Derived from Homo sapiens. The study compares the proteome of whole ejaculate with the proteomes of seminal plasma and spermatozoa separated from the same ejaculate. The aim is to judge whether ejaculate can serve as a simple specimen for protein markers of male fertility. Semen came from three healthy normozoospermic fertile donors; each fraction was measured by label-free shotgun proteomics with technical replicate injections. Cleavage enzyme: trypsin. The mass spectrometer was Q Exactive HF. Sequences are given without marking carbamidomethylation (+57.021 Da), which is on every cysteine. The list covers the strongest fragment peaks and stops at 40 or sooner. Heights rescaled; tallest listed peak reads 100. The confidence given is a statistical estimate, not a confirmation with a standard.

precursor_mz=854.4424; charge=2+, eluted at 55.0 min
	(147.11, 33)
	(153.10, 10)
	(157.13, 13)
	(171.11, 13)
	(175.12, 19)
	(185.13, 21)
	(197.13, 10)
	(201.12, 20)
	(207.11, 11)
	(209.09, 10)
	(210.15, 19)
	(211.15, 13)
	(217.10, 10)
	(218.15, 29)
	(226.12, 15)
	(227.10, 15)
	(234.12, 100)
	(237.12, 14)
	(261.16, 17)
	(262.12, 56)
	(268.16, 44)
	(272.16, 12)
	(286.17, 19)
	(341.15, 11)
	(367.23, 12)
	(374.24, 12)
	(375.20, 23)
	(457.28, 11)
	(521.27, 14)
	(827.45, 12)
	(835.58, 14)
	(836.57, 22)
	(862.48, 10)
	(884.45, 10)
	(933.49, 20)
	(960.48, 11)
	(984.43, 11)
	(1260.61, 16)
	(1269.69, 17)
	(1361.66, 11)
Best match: NFINTNAADIIM(+15.99)GVAK
Match confidence: 0.99
Next best: n/a
Mods: oxidation on M12; Molecular formula: C74H122N20O24S; Theoretical neutral mass: 1706.8662 Da; Matched intensity: 47%; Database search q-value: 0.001; Protein match: Enkurin (ENKUR, Q8TC29); Taxon: Homo sapiens; Neutral mass: 1706.870 Da; Order taken from the database: N1-F2, N4-A7, D9-I11, G13-V14
Explained peaks: 147.11 -> y1+ | 218.15 -> y2+ | 374.24 -> y4+ | 521.27 -> y5+ | 862.48 -> y8+ | 933.49 -> y9+ | 262.12 -> b2+ | 375.20 -> b3+ | 201.12 -> y2-NH3+ | 457.28 -> y5-CH4SO+ | 234.12 -> a2+ | 171.11 -> internal VA | 261.16 -> internal FI